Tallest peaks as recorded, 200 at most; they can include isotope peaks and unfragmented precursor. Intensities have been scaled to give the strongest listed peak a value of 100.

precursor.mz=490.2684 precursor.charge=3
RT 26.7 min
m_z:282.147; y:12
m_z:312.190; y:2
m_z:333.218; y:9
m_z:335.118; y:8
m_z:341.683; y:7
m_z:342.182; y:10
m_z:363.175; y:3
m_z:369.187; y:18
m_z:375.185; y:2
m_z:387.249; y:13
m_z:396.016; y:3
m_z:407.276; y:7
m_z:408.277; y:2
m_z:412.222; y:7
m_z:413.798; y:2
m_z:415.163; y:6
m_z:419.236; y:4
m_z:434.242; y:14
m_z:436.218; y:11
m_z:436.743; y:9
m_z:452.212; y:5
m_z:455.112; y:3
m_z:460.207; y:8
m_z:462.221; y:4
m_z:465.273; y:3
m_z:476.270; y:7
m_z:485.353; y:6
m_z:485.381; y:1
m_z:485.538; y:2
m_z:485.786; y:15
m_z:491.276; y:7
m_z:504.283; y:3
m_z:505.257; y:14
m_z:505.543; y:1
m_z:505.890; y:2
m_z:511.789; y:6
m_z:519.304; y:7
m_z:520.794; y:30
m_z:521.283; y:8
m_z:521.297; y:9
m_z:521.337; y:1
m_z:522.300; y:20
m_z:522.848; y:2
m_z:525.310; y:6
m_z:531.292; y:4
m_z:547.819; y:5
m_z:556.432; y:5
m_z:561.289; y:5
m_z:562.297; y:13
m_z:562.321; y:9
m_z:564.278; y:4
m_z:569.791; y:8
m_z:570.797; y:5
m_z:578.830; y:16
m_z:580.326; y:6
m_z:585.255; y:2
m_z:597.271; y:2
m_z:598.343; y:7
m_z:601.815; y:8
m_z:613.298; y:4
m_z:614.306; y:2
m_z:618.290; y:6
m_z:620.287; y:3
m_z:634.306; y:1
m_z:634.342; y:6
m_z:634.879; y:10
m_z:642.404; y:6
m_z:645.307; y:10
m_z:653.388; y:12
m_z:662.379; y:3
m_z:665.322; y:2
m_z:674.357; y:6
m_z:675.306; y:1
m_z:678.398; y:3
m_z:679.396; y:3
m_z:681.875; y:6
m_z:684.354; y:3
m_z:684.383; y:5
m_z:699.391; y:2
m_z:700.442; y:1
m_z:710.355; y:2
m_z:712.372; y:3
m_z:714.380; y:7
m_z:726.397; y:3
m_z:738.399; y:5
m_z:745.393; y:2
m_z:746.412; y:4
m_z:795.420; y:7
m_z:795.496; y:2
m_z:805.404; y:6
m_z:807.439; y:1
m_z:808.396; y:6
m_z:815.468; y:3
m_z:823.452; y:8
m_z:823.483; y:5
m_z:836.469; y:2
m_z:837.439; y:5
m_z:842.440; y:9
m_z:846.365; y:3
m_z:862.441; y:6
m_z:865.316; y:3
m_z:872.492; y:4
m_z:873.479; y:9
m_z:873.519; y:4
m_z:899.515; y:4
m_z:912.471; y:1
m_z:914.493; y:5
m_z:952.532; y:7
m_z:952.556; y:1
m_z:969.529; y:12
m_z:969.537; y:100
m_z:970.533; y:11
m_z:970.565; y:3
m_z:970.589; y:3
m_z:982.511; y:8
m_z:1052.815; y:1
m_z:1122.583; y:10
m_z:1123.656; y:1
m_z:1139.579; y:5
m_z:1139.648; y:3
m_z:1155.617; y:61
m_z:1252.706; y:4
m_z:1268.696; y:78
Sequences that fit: {"TVIDAPGHRDFIK": "99%"}
PTMs: none
Chemical formula: C66H105N19O19
Theoretical neutral mass: 1467.7834 Da
Error: -0.0 ppm
Bonds covered: 10 of 12
Order not shown by the fragments: F11-K13
Peak identities: y(3)+ at 407.28, y(4)+ at 522.30, y(5)+ at 678.40, y(6)+ at 815.47, y(7)+ at 872.49, y(7)++ at 436.74, y(8)+ at 969.53, y(9)++ at 520.79, y(10)+ at 1155.62, y(11)+ at 1268.70, y(12)++ at 684.38, y(4)-H2O+ at 504.28, y(4)-NH3+ at 505.26, y(8)-H2O++ at 476.27, y(9)-H2O++ at 511.79, y(10)-NH3++ at 569.79, y(3)+ iso1 at 408.28, y(9)++ iso1 at 521.30, y(5)+ iso1 at 679.40, y(8)+ iso1 at 970.53

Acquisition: Species of origin: Arabidopsis thaliana. Conditions of this sample: material: seedlings; time: 10 days; extract: anti-GFP immunoprecipitation. Proteins were digested with trypsin. Spectra from timsTOF Pro, fragmentation method CID.